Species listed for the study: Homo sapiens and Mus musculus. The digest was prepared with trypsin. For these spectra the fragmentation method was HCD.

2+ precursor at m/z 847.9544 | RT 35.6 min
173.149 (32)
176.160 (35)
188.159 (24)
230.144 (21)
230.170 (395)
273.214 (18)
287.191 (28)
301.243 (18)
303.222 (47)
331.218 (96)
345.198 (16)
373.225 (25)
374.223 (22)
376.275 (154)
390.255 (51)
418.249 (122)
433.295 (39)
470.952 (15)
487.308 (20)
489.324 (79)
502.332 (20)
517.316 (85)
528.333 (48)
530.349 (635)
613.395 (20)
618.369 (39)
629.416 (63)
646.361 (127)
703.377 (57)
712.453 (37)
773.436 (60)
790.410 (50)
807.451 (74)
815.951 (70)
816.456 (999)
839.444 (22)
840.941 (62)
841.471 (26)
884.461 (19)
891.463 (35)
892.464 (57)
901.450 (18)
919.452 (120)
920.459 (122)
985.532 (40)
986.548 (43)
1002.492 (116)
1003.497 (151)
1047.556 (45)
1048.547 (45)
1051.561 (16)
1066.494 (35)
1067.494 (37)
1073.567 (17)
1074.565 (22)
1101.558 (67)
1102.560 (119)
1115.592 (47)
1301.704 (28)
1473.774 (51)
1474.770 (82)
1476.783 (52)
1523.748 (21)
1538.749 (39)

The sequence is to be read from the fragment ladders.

Given a precursor m/z of 847.9544 and a charge of 2+, the neutral mass equals 1693.894 Da.

We read the y series from the C-terminus, starting from water plus a proton (19.018):
y1 376.275: +357.257 = K(+229.16)
y2 433.295: +57.020 = G
y3 530.349: +97.054 = P
y4 629.416: +99.067 = V
Final y -> MH+: 1065.49 = an unread stretch

Beginning at a proton (1.007), read the b ions from the N-terminus:
b1 331.218: +330.211 = T with the terminal +229.16
b2 418.249: +87.031 = S
b3 517.316: +99.067 = V
b4 646.361: +129.045 = E
b5 703.377: +57.016 = G
b6 790.410: +87.033 = S
b7 919.452: +129.042 = E
b8 1066.494: +147.042 = M(+15.99)

matched_peptide = [TMT6plex]-TSVEGSEM[Oxidation]VPGK[TMT6plex]; calculated_mass = 1693.896 Da.

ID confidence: confident, 99%
Ion assignments:
230.170,tag ion
303.222,a1
331.218,b1
376.275,y1
390.255,a2
418.249,b2
433.295,y2
489.324,a3
517.316,b3
530.349,y3
618.369,a4
629.416,y4
646.361,b4
703.377,b5
712.453,y5-CH4SO
790.410,b6
815.951,prec-CH4SO++
839.444,prec-NH3++
891.463,a7
901.450,b7-H2O
919.452,b7
920.459,b7 13C
1002.492,b8-CH4SO
1066.494,b8
1067.494,b8 13C
1101.558,b9-CH4SO